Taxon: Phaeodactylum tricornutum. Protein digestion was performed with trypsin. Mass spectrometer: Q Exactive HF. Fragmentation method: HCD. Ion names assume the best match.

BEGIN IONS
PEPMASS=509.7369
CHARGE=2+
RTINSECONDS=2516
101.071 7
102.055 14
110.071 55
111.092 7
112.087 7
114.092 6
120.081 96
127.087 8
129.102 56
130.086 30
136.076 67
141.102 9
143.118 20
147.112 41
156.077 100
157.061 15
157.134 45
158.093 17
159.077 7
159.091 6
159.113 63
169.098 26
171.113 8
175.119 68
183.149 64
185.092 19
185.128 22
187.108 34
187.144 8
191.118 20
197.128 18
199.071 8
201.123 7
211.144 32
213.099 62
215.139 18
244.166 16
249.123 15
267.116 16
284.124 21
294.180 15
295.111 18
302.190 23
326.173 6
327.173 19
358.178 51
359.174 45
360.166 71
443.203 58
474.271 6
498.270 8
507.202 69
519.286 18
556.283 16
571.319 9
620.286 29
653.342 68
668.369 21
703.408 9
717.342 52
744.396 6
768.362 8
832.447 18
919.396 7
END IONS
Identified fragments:
156.077 → y1+
120.081 → immonium F
360.166 → y3+
507.202 → y4+
653.342 → y6-CH4SO+
183.149 → int PI-CO
159.113 → a2+
213.099 → y2+
443.203 → y4-CH4SO+
110.071 → immonium H
717.342 → y6+
358.178 → int PIM[Oxidation]
359.174 → y6++
187.108 → b2+
211.144 → int PI
620.286 → y5+
169.098 → b2-H2O+
284.124 → b3-H2O+
327.173 → y6-CH4SO++
295.111 → int M[Oxidation]F
267.116 → int M[Oxidation]F-CO
919.396 → y8+
326.173 → int DPI
Best candidate: VSDPIM[Oxidation]FGH (99%)
Molecular formula: C45H67N11O14S
Bond coverage: 8 of 8
Protein match: Isocitrate dehydrogenase (NADP(+)) (PHATRDRAFT_45017, B7FVA8)
Protein positions: 331-339
Organism: Phaeodactylum tricornutum
Termini: one end was not made by the enzyme
Order taken from the database: none